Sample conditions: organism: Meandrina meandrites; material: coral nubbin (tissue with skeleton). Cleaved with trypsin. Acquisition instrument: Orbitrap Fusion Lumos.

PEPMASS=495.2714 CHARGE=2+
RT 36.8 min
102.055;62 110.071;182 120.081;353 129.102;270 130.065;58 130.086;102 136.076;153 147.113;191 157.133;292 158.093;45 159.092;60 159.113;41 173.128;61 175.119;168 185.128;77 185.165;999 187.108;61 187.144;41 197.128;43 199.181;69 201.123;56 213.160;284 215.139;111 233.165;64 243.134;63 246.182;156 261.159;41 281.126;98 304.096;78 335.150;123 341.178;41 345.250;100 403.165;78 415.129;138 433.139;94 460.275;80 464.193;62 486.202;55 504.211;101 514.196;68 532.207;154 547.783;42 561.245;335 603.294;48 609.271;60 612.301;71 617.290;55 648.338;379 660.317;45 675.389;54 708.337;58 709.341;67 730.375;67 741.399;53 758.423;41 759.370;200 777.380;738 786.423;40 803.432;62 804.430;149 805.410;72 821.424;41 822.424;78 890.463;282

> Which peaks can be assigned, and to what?
y1: 147.113
y2: 246.182
y3: 345.250
y4: 460.275
y6: 648.338
y7: 777.380
y8: 890.463
b2: 213.160
y1-H2O: 129.102
y1-NH3: 130.086
y7-H2O: 759.370
a2: 185.165
internal LE-CO: 215.139
internal LE: 243.134
internal GMD: 304.096
internal GMDV: 403.165
internal EGMD: 433.139
Imm-E: 102.055

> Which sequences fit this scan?
#1 VLEGMDVVK (confidence 0.98)

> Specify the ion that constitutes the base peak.
The ion at m/z 185.165 is a2, corresponding to the first 2 residues (VL), charge 1+, minus CO.

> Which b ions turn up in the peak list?
b2.